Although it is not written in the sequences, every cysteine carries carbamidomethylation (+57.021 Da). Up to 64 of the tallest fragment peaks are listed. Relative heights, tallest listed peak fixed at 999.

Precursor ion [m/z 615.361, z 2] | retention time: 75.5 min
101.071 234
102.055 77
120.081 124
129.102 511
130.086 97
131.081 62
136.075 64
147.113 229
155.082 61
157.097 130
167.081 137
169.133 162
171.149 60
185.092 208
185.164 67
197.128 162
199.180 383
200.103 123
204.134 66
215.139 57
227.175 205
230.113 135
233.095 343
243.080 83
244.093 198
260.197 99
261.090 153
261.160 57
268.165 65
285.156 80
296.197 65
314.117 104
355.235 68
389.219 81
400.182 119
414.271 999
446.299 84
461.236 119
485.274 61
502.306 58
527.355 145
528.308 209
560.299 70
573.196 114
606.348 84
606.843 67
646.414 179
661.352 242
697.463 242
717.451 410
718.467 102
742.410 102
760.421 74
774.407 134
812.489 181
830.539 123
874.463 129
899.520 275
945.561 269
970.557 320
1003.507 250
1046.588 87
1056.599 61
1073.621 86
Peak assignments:
147.113	y1 +K
260.197	y2 +I
446.299	y4 +SV
646.414	y6 +SI
717.451	y7 +A
830.539	y8 +I
945.561	y9 +D
1073.621	y10 +Q
157.097	b2 +GV
285.156	b3 +Q
400.182	b4 +D
130.086	y1-NH3
1056.599	y10-NH3
528.308	y10-H2O 2+
129.102	a2
606.348	prec-H2O 2+
606.843	prec-NH3 2+
101.071	immonium Q
Best match: GVQDIASISVIK [almost certain, 99%]
Modified residues: none
Formula: C54H96N14O18
Calculated monoisotopic mass: 1228.7027 Da
Share of listed intensity explained: 30%
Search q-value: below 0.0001
Order not fixed by the main ion series: G1-V2, S7-I8, S9-V10

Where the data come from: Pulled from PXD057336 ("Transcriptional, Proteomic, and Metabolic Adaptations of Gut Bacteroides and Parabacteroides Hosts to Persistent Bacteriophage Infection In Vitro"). The proteins were cleaved with trypsin. Which instrument and fragmentation? Orbitrap Exploris 480 and HCD.